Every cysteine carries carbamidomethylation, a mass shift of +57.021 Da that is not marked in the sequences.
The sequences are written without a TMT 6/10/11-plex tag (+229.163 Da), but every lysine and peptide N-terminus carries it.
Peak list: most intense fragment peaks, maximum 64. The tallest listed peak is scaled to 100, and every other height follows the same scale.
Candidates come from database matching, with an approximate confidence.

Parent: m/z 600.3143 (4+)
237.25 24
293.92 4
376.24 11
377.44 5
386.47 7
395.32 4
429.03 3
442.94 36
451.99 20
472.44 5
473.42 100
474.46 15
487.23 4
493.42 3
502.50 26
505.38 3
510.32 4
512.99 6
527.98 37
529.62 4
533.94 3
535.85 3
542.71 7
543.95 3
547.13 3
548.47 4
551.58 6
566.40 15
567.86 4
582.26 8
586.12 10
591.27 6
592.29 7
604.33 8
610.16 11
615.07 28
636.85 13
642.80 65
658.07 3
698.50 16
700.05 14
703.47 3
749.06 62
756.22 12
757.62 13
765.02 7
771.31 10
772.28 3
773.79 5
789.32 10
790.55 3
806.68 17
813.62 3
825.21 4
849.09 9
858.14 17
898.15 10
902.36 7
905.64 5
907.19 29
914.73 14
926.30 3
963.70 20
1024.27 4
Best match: ALSSGGSITS(ph)PPLS(ph)PALPK 0.85; else ALSSGGSIT(ph)SPPLS(ph)PALPK 0.10
Same sequence; the site is what is uncertain.
Precursor error: -3.4 ppm; Cleavages seen: 8 of 18; Measured neutral mass: 2397.228 Da; Order not fixed by the main ion series: A1-G6, P11-A16
Fragment annotation, taking the likeliest candidate: 376.24 y(1); 473.42 y(2); 237.25 y(2)++; 615.07 y(9)++; 698.50 y(10)++; 749.06 y(11)++; 849.09 y(13)++; 789.32 b(7); 902.36 b(8); 502.50 b(9)++; 907.19 b(16)++; 963.70 b(17)++; 700.05 y(11)-H3PO4++; 771.31 b(7)-H2O; 858.14 b(16)-H3PO4++; 898.15 b(16)-H2O++; 914.73 b(17)-H3PO4++; 586.12 b(10)++ or y(3); 474.46 y(2) isotope; 772.28 b(7)-H2O isotope

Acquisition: Origin (species): Homo sapiens. Experimental condition: strain: HEK293T; material: cells; extract: phosphopeptide enrichment (Fe-NTA); fraction: 6. Digestion enzyme: trypsin. Fragment spectra were generated by CID and measured on Orbitrap Fusion Lumos. Low-resolution MS/MS; allow 0.5 m/z on fragment masses.